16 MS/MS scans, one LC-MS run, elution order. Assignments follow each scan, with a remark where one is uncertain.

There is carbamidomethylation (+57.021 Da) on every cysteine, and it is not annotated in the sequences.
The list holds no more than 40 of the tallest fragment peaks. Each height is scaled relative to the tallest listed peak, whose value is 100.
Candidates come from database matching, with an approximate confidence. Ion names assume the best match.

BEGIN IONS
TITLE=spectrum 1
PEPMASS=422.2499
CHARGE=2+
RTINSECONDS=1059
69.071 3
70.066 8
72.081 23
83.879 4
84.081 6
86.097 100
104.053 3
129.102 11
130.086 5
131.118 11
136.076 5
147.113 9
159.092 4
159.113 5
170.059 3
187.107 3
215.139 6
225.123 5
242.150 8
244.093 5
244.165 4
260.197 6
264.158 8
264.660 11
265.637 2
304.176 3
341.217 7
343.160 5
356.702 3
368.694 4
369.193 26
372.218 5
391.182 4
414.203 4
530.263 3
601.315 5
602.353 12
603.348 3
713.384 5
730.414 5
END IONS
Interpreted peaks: 147.113 y1, 260.197 y2, 244.165 y4++, 602.353 y5, 730.414 y6, 242.150 b2, 129.102 y1-H2O, 130.086 y1-NH3, 713.384 y6-NH3, 356.702 y6-H2O++, 225.123 b2-NH3, 244.093 int QD, 341.217 int NLI, 343.160 int DNL, 84.081 imm. K-NH3, 86.097 imm. L/I
Sequence: LQDNLIK
ID confidence: low, 45%
Runners-up: IQNDLIK, low, 40%
The evidence is split between these peptides.

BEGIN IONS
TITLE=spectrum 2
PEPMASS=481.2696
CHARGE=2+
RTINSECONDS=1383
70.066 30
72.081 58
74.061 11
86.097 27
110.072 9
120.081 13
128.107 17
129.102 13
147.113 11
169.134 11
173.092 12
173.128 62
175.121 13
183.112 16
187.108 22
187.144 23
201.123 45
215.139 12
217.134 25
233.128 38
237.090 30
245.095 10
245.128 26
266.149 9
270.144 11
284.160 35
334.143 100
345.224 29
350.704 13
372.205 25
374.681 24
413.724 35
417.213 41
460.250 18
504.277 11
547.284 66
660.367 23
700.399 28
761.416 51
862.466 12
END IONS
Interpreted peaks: none
Sequence: no peptide assigned

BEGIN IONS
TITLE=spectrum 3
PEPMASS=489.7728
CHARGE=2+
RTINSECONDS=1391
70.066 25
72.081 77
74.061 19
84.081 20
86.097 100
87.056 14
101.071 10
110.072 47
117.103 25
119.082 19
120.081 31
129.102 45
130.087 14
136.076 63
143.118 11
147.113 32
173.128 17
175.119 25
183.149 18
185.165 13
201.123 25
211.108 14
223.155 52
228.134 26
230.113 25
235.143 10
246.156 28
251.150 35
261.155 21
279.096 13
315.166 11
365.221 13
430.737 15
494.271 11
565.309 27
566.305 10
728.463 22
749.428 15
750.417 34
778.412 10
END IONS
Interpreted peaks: 175.119 y1, 494.271 y4, 565.309 y5, 778.412 y7, 201.123 b2, 315.166 b3, 173.128 a2, 228.134 int VAG, 72.081 imm. V, 86.097 imm. L/I, 87.056 imm. N, 136.076 imm. Y
Sequence: ISNVAGYVR
ID confidence: moderate, 80%
Runners-up: none close

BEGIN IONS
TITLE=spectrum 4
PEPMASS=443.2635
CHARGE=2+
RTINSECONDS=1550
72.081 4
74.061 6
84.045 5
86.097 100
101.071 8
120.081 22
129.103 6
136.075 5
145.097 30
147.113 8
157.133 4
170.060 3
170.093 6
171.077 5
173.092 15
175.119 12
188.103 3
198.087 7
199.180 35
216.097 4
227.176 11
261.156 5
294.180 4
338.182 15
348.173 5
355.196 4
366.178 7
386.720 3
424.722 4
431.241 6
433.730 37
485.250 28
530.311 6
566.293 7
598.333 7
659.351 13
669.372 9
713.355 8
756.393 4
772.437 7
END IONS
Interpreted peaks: 175.119 y1, 431.241 y4, 530.311 y5, 659.351 y6, 772.437 y7, 386.720 y7++, 227.176 b2, 199.180 a2, 72.081 imm. V, 84.045 imm. E-H2O, 86.097 imm. L/I, 101.071 imm. Q
Sequence: LLEVAQGR
ID confidence: moderate, 70%
Runners-up: none close

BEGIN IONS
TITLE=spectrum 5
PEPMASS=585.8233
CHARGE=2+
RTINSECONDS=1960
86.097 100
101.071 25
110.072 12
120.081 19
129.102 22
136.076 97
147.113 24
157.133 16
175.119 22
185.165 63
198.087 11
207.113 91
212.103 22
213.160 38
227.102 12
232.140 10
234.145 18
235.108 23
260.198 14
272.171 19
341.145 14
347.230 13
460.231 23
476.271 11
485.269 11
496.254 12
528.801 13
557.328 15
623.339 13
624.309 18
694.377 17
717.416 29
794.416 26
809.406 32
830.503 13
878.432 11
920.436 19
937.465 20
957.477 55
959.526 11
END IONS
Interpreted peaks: 147.113 y1, 260.198 y2, 717.416 y7, 830.503 y8, 959.526 y9, 528.801 y10++, 212.103 b2, 341.145 b3, 129.102 y1-H2O, 86.097 imm. L/I
Sequence: NPEIGSEAILK
ID confidence: high, 90%
Runners-up: none close
Chemical formula: C51H87N13O18
Precursor mass error: +2.4 ppm
Protein's organism: Psylliodes chrysocephalus
Probably mixed in: AYQDAFEISK, charge 2, m/z 586.29; its peaks: 234.145 y2, 235.108 b2, 347.230 y3, 476.271 y4, 623.339 y5, 694.377 y6, 809.406 y7, 937.465 y8

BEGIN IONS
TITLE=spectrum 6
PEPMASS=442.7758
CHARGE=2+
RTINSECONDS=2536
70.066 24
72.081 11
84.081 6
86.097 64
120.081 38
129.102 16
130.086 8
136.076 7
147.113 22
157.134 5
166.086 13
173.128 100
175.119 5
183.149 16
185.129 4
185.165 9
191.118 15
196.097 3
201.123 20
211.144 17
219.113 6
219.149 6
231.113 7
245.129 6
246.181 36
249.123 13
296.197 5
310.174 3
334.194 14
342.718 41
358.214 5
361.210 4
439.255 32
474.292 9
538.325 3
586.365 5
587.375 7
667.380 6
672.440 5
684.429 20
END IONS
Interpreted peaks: 147.113 y1, 587.375 y5, 684.429 y6, 342.718 y6++, 201.123 b2, 129.102 y1-H2O, 130.086 y1-NH3, 173.128 a2, 296.197 int VPV, 538.325 int PVILD, 70.066 imm. P, 72.081 imm. V, 84.081 imm. K-NH3, 86.097 imm. L/I
Sequence: TVPVILDK
ID confidence: low, 45%
Runners-up: none close

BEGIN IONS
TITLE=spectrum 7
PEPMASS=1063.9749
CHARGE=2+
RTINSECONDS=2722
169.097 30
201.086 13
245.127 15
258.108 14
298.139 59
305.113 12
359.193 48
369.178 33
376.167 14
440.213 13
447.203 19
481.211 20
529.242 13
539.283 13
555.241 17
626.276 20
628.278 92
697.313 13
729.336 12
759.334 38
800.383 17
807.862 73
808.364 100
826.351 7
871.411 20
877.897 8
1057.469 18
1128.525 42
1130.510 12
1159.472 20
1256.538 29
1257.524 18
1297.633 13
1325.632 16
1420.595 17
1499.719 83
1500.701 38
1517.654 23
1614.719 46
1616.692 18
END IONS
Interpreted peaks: none
Sequence: unknown

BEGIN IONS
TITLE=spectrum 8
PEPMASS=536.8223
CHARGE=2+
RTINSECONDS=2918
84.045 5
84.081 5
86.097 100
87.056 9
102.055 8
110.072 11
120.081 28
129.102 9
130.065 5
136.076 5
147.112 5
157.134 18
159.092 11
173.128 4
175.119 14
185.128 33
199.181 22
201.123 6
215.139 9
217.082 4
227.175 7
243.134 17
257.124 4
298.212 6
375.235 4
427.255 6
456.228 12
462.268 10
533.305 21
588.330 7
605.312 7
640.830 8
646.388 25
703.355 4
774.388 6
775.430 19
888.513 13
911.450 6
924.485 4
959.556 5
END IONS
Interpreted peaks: 175.119 y1, 375.235 y3, 646.388 y6, 959.556 y9, 243.134 b2, 427.255 b4, 215.139 a2, 84.045 imm. E-H2O, 86.097 imm. L/I, 102.055 imm. E
Sequence: LEALGTLSIR
ID confidence: moderate, 70%
Runners-up: none close

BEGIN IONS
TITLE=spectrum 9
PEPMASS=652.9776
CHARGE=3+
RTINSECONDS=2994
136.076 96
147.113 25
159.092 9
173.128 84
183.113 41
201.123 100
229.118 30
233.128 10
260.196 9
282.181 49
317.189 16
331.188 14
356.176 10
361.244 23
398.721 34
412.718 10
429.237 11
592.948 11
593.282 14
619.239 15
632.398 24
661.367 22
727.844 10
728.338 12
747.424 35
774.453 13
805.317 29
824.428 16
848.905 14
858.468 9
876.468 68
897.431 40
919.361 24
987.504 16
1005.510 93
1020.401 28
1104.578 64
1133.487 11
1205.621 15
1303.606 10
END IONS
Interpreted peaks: 147.113 y1, 661.367 y5, 331.188 y5++, 774.453 y6, 136.076 imm. Y
Sequence: MM[+15.9949]TTNQEAPYILYTHK
ID confidence: very low, 35%
Runners-up: M[+15.9949]MTTNQEAPYILYTHK, very low, 15%
Localization is not certain.

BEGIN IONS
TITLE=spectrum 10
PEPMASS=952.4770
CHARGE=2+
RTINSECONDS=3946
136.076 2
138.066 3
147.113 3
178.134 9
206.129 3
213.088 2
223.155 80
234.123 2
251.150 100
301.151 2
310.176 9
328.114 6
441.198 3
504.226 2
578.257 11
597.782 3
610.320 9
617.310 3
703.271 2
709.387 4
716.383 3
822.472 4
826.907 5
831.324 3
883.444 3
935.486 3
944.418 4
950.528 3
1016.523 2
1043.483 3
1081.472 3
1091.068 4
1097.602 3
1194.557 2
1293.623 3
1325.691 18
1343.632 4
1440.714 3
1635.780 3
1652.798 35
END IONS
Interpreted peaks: none
Sequence: no confident match

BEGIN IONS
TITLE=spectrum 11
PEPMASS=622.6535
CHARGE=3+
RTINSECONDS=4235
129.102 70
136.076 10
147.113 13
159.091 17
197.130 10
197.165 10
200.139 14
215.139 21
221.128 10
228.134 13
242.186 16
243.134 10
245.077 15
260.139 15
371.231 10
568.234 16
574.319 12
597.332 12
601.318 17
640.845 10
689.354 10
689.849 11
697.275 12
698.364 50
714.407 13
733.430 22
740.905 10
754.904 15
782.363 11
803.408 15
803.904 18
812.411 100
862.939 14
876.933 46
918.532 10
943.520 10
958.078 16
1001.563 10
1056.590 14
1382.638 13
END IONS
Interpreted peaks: none
Sequence: no confident match

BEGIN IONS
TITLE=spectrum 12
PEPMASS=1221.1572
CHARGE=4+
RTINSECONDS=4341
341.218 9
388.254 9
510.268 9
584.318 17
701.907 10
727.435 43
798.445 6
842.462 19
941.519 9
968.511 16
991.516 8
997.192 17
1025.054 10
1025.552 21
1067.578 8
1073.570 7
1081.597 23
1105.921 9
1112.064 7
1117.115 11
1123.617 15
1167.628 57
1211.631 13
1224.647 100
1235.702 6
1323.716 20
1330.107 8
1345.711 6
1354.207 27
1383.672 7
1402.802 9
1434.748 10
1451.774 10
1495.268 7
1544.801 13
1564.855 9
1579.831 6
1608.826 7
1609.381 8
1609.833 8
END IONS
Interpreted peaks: none
Sequence: no confident match

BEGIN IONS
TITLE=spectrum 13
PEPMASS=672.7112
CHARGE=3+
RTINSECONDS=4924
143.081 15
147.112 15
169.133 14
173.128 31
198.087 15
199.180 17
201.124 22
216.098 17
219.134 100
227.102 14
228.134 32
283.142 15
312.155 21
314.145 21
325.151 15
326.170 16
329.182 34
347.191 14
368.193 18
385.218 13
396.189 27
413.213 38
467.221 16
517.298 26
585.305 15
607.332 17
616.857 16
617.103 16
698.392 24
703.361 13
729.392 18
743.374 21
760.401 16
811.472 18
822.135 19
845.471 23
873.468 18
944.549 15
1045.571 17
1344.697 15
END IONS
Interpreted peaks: 219.134 y2, 347.191 y3, 143.081 b2, 314.145 b4, 413.213 b5, 760.401 b8, 607.332 b12++, 1344.697 b13, 729.392 b14++, 201.124 y2-H2O, 329.182 y3-H2O, 396.189 b5-NH3, 467.221 b6-NH3, 743.374 b8-NH3, 385.218 a5, 198.087 int QS-H2O, 216.098 int QS, 227.102 int PE, 228.134 int VQ, 326.170 int PEV
Sequence: AAGNVAYLKPEVMLLVQSL
ID confidence: very high, 99%
Runners-up: none close
Chemical formula: C92H154N22O26S
Precursor mass error: -0.4 ppm
Protein's organism: Psylliodes chrysocephalus

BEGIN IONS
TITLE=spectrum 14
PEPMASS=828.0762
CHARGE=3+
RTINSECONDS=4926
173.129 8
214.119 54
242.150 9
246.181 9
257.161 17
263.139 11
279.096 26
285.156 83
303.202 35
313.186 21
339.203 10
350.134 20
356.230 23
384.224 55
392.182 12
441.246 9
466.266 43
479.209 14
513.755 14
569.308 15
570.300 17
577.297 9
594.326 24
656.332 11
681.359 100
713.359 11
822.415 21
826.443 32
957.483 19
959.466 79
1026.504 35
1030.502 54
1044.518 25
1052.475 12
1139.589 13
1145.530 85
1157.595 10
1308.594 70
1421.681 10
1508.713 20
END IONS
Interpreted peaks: none
Sequence: none found

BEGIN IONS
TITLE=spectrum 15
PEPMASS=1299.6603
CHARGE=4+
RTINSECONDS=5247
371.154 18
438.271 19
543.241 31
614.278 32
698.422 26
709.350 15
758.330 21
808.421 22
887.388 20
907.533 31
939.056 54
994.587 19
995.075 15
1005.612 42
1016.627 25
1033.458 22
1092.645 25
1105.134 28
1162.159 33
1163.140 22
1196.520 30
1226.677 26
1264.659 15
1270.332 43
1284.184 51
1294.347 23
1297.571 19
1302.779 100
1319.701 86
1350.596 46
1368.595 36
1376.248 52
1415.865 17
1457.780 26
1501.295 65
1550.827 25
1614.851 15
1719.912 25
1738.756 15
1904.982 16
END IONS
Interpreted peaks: none
Sequence: unidentified

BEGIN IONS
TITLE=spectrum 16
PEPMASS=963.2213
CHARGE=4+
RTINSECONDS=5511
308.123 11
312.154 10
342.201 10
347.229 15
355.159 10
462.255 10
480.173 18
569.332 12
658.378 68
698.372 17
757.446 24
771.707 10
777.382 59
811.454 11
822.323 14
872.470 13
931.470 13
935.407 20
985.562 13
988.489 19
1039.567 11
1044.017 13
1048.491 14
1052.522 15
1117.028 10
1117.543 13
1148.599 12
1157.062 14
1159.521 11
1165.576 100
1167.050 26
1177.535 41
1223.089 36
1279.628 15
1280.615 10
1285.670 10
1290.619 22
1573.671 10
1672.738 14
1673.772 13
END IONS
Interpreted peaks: none
Sequence: no peptide assigned

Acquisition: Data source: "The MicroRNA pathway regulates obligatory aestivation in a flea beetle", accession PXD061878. Sample organism: Psylliodes chrysocephalus. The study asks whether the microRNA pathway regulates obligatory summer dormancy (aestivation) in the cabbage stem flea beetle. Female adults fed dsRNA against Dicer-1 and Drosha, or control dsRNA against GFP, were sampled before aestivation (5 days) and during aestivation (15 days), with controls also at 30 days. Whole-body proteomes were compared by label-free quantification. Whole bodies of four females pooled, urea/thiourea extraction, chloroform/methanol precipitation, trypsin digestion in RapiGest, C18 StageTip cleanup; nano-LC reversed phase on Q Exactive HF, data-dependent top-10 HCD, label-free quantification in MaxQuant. Sample details: material: whole body, adult females (pool of 4). The sample was digested using trypsin. Ion dissociation was performed by HCD.